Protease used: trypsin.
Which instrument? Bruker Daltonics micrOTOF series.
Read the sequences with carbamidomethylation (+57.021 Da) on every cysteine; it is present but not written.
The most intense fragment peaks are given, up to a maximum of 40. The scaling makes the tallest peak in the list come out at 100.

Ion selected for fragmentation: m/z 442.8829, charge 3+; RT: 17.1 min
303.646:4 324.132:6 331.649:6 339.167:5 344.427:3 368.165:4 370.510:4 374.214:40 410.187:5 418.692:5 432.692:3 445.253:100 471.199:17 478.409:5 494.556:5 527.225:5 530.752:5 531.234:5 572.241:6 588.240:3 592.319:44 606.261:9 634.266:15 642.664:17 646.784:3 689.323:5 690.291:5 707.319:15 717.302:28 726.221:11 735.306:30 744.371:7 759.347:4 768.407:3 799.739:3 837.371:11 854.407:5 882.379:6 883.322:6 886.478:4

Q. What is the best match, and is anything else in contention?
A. GEHFYTFAAQR (near certain)

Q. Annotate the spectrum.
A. 324.13 is b3 | 368.17 is b6^2 | 374.21 is y3 | 432.69 is b7-18^2 | 445.25 is y4 | 471.20 is b4 | 592.32 is y5 | 634.27 is b5 | 707.32 is a6 | 717.30 is b6-18 | 735.31 is b6 | 882.38 is b7

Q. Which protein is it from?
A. glucan 1,4-alpha-glucosidase (P43SY_011123, A0AAD5Q4I3, Pythium insidiosum), residues 122 to 132.

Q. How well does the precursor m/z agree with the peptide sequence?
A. The calculated m/z equals 442.8790; accordingly, the error equals +8.7 ppm.

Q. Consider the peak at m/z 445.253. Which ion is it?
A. The signal at m/z 445.253 is annotated y4: the last 4 residues (AAQR), charge 1+.